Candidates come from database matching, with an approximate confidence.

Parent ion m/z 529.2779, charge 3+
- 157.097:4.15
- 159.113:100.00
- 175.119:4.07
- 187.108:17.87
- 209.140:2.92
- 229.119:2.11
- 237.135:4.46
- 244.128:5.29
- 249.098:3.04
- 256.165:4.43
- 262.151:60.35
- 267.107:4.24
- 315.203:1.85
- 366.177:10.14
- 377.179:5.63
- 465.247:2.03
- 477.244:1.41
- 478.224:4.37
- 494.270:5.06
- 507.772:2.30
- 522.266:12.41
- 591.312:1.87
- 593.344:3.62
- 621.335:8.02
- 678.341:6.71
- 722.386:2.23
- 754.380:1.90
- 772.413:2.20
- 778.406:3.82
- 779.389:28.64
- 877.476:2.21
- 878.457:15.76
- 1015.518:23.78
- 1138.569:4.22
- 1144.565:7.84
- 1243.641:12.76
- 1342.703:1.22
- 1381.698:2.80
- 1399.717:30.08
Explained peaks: [(159.113, "y(3)^2+"), (507.772, "y(9)^2+")]
Proposed sequence: TMPIENIC(+57.02)GPRAVK [60%]
Observed mass: 1584.812 Da

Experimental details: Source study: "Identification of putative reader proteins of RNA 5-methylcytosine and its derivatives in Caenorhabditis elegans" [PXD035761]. The sample is from Caenorhabditis elegans. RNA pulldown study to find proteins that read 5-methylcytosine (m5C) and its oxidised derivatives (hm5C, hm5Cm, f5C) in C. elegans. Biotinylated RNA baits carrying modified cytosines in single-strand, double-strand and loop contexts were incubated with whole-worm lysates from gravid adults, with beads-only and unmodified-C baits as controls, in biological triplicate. The digesting enzyme was trypsin. Data acquired on Q Exactive. Peaks come from MaxQuant's processed lists, in which most multiply charged fragments are given as 1+.